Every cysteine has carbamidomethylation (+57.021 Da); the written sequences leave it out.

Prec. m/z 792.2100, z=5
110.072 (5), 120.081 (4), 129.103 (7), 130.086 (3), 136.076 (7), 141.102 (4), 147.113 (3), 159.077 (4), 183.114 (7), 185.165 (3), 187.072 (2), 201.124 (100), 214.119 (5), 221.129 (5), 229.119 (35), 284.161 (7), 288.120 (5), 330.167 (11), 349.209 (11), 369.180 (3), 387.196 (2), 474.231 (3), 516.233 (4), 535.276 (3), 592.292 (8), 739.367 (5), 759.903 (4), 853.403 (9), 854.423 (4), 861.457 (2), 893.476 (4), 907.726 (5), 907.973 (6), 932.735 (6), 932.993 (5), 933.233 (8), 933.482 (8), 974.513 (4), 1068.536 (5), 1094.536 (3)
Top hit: DLTGELEYATKISRFSNVYHLSIHISKNFGADTTK picked at isotope +1
How sure: likely
Other contenders: DLTGELEYATKISRFSN[+0.9840]VYHLSIHISKNFGADTTK (long shot)
Protein match: PITH domain-containing protein 1 (PITHD1, Q9GZP4)
Protein positions: 132-166
Taxon: Homo sapiens
Precursor neutral mass: 3956.014 Da (M+1 peak)
Peak annotations for the first candidate:
y1: 147.11
y3: 349.21
y5: 535.28
y6: 592.29
y7: 739.37
y8: 853.40
y10: 1068.54
y14++: 759.90
b2: 229.12
b3: 330.17
b5: 516.23
b19++: 1094.54
y1-H2O: 129.10
y1-NH3: 130.09
b4-H2O: 369.18
b15-NH3++: 854.42
a2: 201.12
internal TG: 159.08
internal GE: 187.07
internal NV: 214.12
internal TGE: 288.12
immonium H: 110.07
immonium F: 120.08
immonium Y: 136.08

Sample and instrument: Species: Homo sapiens. The digestion used trypsin. Fragmentation method: HCD.